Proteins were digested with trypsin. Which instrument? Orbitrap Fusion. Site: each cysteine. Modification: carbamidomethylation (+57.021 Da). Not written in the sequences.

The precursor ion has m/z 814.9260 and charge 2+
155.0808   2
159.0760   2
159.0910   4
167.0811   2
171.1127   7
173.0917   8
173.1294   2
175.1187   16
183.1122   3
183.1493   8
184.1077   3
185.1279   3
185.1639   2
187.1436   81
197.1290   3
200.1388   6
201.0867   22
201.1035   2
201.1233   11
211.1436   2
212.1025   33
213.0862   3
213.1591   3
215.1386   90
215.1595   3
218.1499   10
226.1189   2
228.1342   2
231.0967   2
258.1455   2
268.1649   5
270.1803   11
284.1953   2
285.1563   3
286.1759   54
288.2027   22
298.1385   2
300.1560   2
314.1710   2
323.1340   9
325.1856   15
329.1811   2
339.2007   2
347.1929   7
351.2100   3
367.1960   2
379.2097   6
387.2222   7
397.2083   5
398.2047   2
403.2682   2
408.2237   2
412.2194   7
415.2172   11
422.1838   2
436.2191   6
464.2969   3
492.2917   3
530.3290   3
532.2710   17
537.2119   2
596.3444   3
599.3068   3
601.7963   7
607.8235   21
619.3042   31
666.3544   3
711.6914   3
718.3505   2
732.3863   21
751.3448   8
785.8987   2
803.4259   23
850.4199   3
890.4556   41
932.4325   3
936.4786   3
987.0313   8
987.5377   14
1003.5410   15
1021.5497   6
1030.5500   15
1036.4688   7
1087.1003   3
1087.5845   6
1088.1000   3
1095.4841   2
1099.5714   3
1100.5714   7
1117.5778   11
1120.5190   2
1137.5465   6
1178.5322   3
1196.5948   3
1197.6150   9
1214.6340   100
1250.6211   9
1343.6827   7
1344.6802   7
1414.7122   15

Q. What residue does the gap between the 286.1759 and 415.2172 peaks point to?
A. Delta = 129.0413; match: glutamate (E) (residue mass 129.0426).

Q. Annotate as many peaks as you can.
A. y2 = 218.1499, y3 = 347.1929, y5 = 532.2710, y6 = 619.3042, y7 = 732.3863, y8 = 803.4259, y9 = 890.4556, y10 = 1003.5410, y11 = 1117.5778, y12 = 1214.6340, y12 2+ = 607.8235, y13 = 1343.6827, y14 = 1414.7122, b2 = 215.1386, b3 = 286.1759, b4 = 415.2172, y2-H2O = 200.1388, y2-NH3 = 201.1233, y3-H2O = 329.1811, y11-H2O = 1099.5714, y12-NH3 = 1197.6150, y12-NH3 2+ = 599.3068, b2-H2O = 197.1290, b3-H2O = 268.1649, b4-H2O = 397.2083, a2 = 187.1436, a4 = 387.2222, internal-SA = 159.0760, internal-AE-CO = 173.0917, internal-PN-CO = 184.1077, internal-LA = 185.1279, internal-AE = 201.0867, internal-PN = 212.1025, internal-NL = 228.1342, internal-LSG = 258.1455, internal-AEP = 298.1385, internal-LAE = 314.1710, internal-PNL = 325.1856, internal-PNLS = 412.2194, y13 iso1 = 1344.6802

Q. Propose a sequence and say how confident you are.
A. TLAEPNLSALSGQEAK
Confidence: 0.99

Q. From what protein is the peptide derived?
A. Bacterial type II/III secretion system protein (SPO3087, Q5LNW6, Ruegeria pomeroyi), residues 267 to 282.

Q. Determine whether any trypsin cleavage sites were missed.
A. There are none.